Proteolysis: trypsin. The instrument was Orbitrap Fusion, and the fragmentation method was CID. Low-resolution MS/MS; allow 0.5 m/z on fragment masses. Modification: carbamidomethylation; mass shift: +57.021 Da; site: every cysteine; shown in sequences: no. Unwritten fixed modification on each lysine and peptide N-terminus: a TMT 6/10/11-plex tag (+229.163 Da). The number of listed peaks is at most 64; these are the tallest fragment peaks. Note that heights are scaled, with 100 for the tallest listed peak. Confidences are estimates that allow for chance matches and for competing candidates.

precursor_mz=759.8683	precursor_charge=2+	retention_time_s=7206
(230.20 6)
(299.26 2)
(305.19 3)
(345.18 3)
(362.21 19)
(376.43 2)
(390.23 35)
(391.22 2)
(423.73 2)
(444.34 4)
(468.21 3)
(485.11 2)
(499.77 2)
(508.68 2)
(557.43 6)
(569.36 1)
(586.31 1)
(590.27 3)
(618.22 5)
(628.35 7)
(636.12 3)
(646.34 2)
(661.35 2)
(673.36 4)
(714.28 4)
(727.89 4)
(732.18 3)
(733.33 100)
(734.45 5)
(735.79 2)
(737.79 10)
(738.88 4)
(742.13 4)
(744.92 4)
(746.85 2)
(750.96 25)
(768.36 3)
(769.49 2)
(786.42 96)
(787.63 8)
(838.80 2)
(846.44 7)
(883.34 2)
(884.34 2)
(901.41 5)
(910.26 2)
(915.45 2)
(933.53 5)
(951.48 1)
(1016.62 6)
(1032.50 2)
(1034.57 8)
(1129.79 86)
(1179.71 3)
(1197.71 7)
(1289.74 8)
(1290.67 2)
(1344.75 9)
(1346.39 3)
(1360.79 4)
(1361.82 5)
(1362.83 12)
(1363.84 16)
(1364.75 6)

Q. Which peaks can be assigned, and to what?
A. y2-NH3 at 305.19, a1 at 362.21, b1 at 390.23, b1 iso1 at 391.22, y3-NH3 at 468.21, y3 at 485.11, y4 at 586.31, a3 at 590.27, b3 at 618.22, y5 at 673.36, b4 at 733.33, b4 iso1 at 734.45, prec-H2O 2+ at 750.96, y6-H2O at 768.36, y6 at 786.42, b5 at 846.44, y7 at 901.41, b6-H2O at 915.45, b6 at 933.53, b7-H2O at 1016.62, y8 at 1032.50, b7 at 1034.57, y9 at 1129.79, b8-H2O at 1179.71, b8 at 1197.71, b9 at 1344.75

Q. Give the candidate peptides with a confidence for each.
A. CPMDLSTYFR
ID confidence: 99%
Alternatives: none in contention